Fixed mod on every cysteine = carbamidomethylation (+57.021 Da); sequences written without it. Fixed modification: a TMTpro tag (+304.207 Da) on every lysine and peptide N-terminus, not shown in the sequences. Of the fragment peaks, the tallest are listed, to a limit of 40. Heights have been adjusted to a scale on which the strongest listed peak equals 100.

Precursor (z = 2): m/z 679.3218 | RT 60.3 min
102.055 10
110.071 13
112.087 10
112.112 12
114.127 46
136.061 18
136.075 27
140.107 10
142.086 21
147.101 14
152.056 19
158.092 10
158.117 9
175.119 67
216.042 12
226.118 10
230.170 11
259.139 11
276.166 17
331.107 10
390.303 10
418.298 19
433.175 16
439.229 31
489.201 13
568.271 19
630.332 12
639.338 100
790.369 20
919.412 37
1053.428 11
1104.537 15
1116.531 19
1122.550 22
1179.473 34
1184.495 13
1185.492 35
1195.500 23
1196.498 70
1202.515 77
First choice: LY[+79.9663]EEYTR, confident, 99%
PTMs: phosphorylation on Y2
Elemental formula: C52[13C]7H90N11[15N]2O21P
Precursor error: +0.2 ppm
Explained intensity: 33%
Bonds covered: 5 of 6
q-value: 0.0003
Precursor neutral mass: 1356.629 Da
Order not fixed by the main ion series: Y2-E3
Fragment matches: E immonium (102.06) | R-NH3 immonium (112.09) | Y immonium (136.08) | y1-NH3 (158.09) | y1 (175.12) | Y(ph) immonium (216.04) | y2-NH3 (259.14) | y2 (276.17) | a1 (390.30) | b1 (418.30) | y3 (439.23) | y4 (568.27) | p-H3PO4²⁺ (630.33) | b3 (790.37) | b4 (919.41)

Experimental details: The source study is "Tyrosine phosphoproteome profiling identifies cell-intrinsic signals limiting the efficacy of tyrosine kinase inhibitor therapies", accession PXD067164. This sample is of Homo sapiens origin. The sample: material: cultured cancer cells; medium: RPMI-1640 with 10% FBS; extract: phosphotyrosine peptide immunoprecipitation then Fe-NTA enrichment. The proteins had been digested by trypsin. Precursors were fragmented using HCD; instrument: Orbitrap Exploris 480.